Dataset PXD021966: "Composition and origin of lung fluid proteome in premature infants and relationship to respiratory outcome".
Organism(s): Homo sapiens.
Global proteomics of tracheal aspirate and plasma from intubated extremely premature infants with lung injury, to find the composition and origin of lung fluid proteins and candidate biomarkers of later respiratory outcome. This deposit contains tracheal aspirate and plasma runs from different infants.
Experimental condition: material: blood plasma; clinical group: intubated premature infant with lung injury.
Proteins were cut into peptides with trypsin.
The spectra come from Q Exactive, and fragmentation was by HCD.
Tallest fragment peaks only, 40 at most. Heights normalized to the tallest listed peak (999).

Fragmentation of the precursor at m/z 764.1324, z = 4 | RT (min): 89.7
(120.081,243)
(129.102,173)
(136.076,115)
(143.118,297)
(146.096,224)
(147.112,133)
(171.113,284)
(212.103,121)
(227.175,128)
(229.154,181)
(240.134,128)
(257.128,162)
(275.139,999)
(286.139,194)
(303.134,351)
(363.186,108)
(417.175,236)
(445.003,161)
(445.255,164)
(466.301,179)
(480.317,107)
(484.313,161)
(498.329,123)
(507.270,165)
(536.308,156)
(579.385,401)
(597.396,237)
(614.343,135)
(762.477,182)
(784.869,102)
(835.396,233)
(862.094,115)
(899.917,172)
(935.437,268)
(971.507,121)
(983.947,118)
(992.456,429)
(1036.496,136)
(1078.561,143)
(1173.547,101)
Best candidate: VADALTNAVAH(cam)VDDMPNALSALSDLHAHK
Reliability: speculative, 25%
Next best: none close
Measured neutral mass: 3052.500 Da
Marked peaks: {"y1-18": 129.102, "a2": 143.118, "y1": 147.112, "b2": 171.113, "b3": 286.139, "y24^3+": 862.094, "y10": 1078.561}